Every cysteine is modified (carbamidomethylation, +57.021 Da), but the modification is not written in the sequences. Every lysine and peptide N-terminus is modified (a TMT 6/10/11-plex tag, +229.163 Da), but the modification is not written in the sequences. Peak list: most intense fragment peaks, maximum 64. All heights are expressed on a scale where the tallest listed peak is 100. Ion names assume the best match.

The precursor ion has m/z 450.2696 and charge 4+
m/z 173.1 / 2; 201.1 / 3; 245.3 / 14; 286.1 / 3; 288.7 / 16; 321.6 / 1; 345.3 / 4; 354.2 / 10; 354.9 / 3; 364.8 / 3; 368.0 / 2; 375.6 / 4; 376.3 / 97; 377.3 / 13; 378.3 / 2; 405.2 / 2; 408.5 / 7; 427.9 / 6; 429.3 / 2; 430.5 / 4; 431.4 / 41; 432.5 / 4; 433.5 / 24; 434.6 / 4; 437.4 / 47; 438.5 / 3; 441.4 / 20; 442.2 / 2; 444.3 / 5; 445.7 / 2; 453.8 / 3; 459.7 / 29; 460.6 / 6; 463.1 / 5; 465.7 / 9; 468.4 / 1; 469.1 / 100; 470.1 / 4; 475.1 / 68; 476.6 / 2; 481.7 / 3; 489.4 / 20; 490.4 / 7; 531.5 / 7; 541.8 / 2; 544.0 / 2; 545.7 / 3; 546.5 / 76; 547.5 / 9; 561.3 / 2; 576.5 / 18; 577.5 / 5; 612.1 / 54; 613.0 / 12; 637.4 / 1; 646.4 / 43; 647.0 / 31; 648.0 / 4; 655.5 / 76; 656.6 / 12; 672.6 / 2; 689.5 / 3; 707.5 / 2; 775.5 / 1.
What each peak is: {"376.3": "y1", "489.4": "y2", "245.3": "y2^2", "576.5": "y3", "288.7": "y3^2", "354.2": "y4^2", "433.5": "b3^2", "546.5": "b5^2", "612.1": "b6^2", "655.5": "b7^2", "646.4": "b7-18^2", "490.4": "y2 13C", "577.5": "y3 13C"}
Ranked matches:
  FKMPEMSIK	firm
Molecular formula: C74[13C]12H143N14[15N]3O19S2; Theoretical neutral mass: 1797.0501 Da; Error: -0.5 ppm; Matched intensity: 47%; Cleavages seen: 5 of 8; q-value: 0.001; Protein's organism: Homo sapiens; Measured neutral mass: 1797.049 Da; Residues the ladder does not order: F1-M3, P4-E5

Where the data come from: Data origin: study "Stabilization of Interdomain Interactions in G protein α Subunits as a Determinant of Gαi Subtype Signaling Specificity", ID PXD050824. Sample source (organism): Homo sapiens. Protease used: trypsin. Data were collected with CID fragmentation on Orbitrap Fusion. Fragment m/z values are accurate only to about 0.5.